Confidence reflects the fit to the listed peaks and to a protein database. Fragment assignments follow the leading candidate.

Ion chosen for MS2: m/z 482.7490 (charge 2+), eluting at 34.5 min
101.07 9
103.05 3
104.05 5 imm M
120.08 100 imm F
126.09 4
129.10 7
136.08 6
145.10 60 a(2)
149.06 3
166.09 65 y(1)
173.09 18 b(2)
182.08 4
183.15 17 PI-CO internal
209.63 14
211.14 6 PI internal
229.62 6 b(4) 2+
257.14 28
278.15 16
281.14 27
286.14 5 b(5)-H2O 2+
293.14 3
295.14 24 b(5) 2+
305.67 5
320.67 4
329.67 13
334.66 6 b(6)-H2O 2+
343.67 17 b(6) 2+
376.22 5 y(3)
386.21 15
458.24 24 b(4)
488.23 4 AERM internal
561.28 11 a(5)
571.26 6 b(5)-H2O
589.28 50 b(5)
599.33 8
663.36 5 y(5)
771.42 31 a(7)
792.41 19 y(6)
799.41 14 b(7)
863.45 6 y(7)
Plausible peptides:
1. TAERMPIF (prob. 99%)
Modified residues: none; Chemical formula: C43H69N11O12S; Theoretical neutral mass: 963.4848 Da; Bonds covered: 7 of 7; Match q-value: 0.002; Neutral mass: 963.483 Da

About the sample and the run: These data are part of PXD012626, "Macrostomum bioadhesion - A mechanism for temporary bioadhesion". Sample source (organism): Macrostomum lignano. The study identifies the proteins behind temporary adhesion in the flatworm Macrostomum lignano. Adhesive footprints from intact and tail-amputated worms, deglycosylated tail tissue, and lectin PNA pull-downs with blocked-lectin controls were analysed by LC-MS/MS after digestion with different proteases. Sample conditions: strain: DV1; material: adhesive footprints. Proteins were cut into peptides with chymotrypsin. The measurements used Q Exactive as the mass spectrometer and HCD for fragmentation.